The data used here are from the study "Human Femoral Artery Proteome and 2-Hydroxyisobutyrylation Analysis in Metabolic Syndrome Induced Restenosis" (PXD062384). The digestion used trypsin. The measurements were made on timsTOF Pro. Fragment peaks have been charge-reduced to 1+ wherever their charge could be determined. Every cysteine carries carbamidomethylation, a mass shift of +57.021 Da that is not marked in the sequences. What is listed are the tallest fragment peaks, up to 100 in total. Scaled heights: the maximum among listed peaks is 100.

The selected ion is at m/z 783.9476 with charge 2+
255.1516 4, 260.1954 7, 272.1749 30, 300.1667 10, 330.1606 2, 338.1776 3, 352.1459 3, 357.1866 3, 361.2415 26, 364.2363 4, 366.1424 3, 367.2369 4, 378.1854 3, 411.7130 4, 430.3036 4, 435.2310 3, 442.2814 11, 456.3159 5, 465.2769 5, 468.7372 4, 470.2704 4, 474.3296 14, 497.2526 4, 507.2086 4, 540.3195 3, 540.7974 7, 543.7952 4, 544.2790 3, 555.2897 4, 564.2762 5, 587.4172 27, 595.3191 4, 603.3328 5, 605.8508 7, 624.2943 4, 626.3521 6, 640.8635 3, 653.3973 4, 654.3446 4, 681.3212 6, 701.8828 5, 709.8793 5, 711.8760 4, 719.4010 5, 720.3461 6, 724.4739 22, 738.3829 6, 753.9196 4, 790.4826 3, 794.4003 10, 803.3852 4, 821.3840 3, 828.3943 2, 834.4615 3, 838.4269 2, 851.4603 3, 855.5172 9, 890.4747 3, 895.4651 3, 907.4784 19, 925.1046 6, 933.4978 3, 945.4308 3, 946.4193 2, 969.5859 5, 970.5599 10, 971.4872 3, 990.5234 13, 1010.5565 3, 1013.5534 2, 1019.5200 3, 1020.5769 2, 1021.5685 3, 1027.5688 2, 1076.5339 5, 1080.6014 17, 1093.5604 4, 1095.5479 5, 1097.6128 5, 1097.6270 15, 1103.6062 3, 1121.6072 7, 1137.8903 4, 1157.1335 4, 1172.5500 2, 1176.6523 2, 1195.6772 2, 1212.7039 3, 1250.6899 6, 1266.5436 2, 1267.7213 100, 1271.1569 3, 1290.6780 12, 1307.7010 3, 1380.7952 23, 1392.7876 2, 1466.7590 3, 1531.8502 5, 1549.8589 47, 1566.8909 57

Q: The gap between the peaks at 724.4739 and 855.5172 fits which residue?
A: gap=131.0433; residue=methionine (M); residue mass=131.0405

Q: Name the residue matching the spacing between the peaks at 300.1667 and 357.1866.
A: Gap 57.0199: glycine (G), residue mass 57.0215.

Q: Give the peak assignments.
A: 260.1954: y(2), 361.2415: y(3), 474.3296: y(4), 587.4172: y(5), 724.4739: y(6), 855.5172: y(7), 1097.6128: y(9), 605.8508: y(10)++, 1267.7213: y(11), 1380.7952: y(12), 300.1667: b(2), 357.1866: b(3), 470.2704: b(4), 1093.5604: b(9), 1307.7010: b(11), 654.3446: b(11)++, 456.3159: y(4)-H2O, 1080.6014: y(9)-NH3, 540.7974: y(9)-NH3++, 1250.6899: y(11)-NH3, 1076.5339: b(9)-NH3, 595.3191: b(10)-NH3++, 1290.6780: b(11)-NH3, 701.8828: b(12)-H2O++, 272.1749: a(2), 442.2814: a(4), 364.2363: HLL internal

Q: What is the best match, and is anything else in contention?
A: WLGLQNMHLLTLK
Assignment confidence: high, 99%
Other candidates: none

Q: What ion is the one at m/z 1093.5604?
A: At m/z 1093.5604 the ion is b(9), which denotes the first 9 residues (WLGLQNMHL), charge 1+.

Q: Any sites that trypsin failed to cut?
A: No, none.